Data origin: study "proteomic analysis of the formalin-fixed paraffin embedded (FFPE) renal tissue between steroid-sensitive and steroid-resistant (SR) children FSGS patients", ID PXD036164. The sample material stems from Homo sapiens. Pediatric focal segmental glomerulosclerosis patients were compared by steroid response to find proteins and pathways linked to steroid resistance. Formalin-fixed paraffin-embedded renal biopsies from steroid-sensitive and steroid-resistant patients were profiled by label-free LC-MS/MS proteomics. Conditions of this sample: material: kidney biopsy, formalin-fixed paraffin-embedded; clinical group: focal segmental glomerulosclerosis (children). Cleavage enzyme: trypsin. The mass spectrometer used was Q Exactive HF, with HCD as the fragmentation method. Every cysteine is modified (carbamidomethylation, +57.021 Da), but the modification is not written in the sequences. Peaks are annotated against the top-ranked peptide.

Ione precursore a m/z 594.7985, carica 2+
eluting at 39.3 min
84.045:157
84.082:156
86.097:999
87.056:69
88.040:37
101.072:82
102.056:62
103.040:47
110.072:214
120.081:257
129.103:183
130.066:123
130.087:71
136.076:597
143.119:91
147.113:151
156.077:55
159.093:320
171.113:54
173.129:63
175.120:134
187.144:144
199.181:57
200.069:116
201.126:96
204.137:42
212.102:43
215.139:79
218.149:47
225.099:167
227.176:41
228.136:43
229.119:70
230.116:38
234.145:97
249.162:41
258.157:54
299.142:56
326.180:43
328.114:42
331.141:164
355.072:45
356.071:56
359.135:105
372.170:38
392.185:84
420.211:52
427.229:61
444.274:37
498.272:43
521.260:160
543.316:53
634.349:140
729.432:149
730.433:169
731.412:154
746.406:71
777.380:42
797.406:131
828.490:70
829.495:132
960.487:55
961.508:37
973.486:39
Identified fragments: 147.113 y1 +K; 234.145 y2 +S; 420.211 y4 +GE; 521.260 y5 +T; 634.349 y6 +I; 797.406 y7 +Y; 229.119 b2 +[Formyl]-SI; 392.185 b3 +Y; 129.103 y1-18; 130.087 y1-17; 88.040 a1; 201.126 a2; 84.045 imm E-18; 84.082 imm K-17; 86.097 imm L/I; 102.056 imm E; 136.076 imm Y
Hits:
- [Formyl]-SIYYITGESK (prob. 80%)
Measured neutral mass: 1187.582 Da